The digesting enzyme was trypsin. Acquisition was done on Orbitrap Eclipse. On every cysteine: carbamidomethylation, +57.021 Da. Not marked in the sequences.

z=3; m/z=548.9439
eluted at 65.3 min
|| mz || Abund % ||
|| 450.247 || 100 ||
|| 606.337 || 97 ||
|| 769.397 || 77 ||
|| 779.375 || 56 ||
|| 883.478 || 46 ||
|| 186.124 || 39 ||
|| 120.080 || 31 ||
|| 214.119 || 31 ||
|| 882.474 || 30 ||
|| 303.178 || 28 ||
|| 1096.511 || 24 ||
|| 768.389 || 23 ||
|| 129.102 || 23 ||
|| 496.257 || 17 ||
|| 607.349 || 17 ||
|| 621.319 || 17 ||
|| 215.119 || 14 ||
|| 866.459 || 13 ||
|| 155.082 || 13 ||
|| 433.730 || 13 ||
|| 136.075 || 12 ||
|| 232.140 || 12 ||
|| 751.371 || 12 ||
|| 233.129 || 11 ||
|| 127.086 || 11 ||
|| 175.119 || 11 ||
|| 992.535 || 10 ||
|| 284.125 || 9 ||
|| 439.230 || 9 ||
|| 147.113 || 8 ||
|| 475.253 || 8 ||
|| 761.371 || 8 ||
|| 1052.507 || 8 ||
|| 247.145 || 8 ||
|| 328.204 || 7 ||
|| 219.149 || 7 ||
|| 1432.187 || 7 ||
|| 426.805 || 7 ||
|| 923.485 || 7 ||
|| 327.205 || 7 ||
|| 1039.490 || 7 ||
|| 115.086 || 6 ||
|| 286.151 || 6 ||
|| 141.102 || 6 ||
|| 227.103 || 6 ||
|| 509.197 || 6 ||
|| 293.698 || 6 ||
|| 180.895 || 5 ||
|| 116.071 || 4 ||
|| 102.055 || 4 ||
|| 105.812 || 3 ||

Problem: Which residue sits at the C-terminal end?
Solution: It is arginine (R).

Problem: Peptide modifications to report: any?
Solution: No, there is none to report.

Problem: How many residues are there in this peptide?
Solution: 13 residues in total.

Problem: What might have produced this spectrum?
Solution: KGGIEEDFYRFQR (prob. 99%)

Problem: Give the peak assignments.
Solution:
ion	m/z
imm. E	102.06
imm. F	120.08
imm. Y	136.08
y1	175.12
b2	186.12
y2-NH3	286.15
y2	303.18
y3	450.25
y4	606.34
b9	1039.49

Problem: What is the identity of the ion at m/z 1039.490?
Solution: The annotation at m/z 1039.490 is b9, which stands for the first 9 residues (KGGIEEDFY), charge 1+.

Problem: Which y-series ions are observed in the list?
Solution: y1, y2, y3 and y4.